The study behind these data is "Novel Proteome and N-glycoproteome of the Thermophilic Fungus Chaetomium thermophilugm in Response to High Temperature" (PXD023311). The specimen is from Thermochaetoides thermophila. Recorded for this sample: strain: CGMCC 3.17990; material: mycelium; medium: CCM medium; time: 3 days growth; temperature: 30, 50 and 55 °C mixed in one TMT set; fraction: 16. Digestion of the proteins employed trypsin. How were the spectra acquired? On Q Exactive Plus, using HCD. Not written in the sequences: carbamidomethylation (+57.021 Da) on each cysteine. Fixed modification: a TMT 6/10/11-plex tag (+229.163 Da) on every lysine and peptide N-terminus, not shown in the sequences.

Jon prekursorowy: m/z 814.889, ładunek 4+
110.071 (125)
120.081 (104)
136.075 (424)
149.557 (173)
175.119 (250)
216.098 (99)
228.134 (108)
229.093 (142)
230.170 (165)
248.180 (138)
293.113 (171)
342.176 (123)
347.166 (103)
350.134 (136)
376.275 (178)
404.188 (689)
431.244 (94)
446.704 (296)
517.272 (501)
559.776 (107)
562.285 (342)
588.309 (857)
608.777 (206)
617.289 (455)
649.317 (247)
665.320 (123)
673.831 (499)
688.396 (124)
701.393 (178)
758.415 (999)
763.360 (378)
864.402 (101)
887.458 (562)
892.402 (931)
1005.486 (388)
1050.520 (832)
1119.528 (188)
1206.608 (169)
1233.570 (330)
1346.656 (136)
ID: SGGMSNELNNIISQCTDGVYEGIAIGGDR [0.99]
PTMs: only the fixed ones | Molecular formula: C131[13C]4H219N38[15N]O50S2 | Theoretical neutral mass: 3255.5339 Da | Share of listed intensity explained: 79% | Backbone bonds with an ion: 19 of 28 | Protein's organism: Chaetomium thermophilum | Residues whose order the peaks leave open: S1-G3, I12-D17, G18-V19, G27-D28
Fragment ions:
m/z 175.119: y1
m/z 347.166: y3
m/z 404.188: y4
m/z 517.272: y5
m/z 588.309: y6
m/z 701.393: y7
m/z 758.415: y8
m/z 887.458: y9
m/z 1050.520: y10
m/z 1206.608: y12
m/z 431.244: b3
m/z 562.285: b4
m/z 649.317: b5
m/z 763.360: b6
m/z 892.402: b7
m/z 1005.486: b8
m/z 1119.528: b9
m/z 1233.570: b10
m/z 1346.656: b11
m/z 864.402: a7
m/z 216.098: int. SQ
m/z 228.134: int. LN
m/z 229.093: int. NN
m/z 293.113: int. YE
m/z 342.176: int. LNN
m/z 350.134: int. YEG
m/z 136.075: imm Y
m/z 230.170: tag ion